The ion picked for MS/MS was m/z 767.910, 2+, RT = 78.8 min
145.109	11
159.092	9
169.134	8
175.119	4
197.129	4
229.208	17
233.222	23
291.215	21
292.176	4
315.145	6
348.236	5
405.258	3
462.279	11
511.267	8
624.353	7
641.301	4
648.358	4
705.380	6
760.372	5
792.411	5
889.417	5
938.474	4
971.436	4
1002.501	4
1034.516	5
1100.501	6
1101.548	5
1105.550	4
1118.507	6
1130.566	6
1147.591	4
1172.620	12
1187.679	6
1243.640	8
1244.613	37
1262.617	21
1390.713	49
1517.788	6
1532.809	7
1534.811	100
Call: (itraq4)-FLQLENAFDK(itraq4) with a sodium ion in place of a proton (+21.982 Da); the site is not settled [90%]
From protein: DNA-directed RNA polymerase subunit beta (rpoB, Q5F5R5)
Position in protein: 38-47
Organism: Neisseria gonorrhoeae
Measured neutral mass: 1533.805 Da
Peak assignments: 145.11 is whole tag; 291.22 is y1; 292.18 is b1; 405.26 is b2; 624.35 is y4; 889.42 is y6; 1002.50 is y7; 1130.57 is y8; 1243.64 is y9; 1244.61 is b9; 1534.81 is parent

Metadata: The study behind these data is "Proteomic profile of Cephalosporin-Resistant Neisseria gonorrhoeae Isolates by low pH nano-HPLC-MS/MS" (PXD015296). The sample material stems from Neisseria gonorrhoeae. Protein digestion was performed with trypsin. Source instrument: Q Exactive.